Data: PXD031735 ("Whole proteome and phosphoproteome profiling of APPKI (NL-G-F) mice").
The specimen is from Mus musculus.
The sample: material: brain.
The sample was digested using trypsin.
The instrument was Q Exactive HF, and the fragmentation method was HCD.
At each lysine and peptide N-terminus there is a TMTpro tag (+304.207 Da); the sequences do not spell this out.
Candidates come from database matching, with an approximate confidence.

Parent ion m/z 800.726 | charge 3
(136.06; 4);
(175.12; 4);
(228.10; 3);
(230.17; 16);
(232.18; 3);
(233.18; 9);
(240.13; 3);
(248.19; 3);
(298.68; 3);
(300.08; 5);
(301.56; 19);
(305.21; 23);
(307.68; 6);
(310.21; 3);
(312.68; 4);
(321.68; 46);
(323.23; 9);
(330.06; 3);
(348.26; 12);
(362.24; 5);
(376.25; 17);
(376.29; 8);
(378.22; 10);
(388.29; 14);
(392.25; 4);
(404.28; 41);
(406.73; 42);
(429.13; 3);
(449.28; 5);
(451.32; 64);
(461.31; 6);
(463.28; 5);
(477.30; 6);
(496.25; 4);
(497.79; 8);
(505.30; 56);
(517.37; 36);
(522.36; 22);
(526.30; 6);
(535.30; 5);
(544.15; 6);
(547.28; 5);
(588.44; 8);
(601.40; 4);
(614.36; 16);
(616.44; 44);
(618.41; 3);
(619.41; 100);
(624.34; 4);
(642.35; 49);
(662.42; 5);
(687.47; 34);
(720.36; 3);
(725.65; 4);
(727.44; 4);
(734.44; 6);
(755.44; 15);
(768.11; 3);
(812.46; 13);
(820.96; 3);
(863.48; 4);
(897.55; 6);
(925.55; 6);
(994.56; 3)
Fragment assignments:
- tag ion, 305.21
- y3²⁺, 310.21
- b3-H2O²⁺, 312.68
- b3²⁺, 321.68
- a1, 348.26
- b1, 376.25
- b4²⁺, 378.22
- b5²⁺, 406.73
- y1, 451.32
- b6²⁺, 463.28
- a2, 477.30
- b7-H3PO4²⁺, 497.79
- b2, 505.30
- y2, 522.36
- b8-H3PO4²⁺, 526.30
- y3-H2O, 601.40
- a3, 614.36
- y3, 619.41
- b3-H2O, 624.34
- b3, 642.35
- b12-H3PO4²⁺, 720.36
- a4, 727.44
- y4, 734.44
- b4, 755.44
- b5, 812.46
- y5, 863.48
- a6, 897.55
- b6, 925.55
- b7-H3PO4, 994.56
Candidates, best first:
1. AEHLGLS[Phospho]GADSDEDPAK, probability 0.80
2. AEHLGLSGADS[Phospho]DEDPAK, probability 0.15
Same sequence; the site is what is uncertain.
Source protein: Protein cordon-bleu (Cobl, Q5NBX1)
Residues: 262-278
Protein's organism: Mus musculus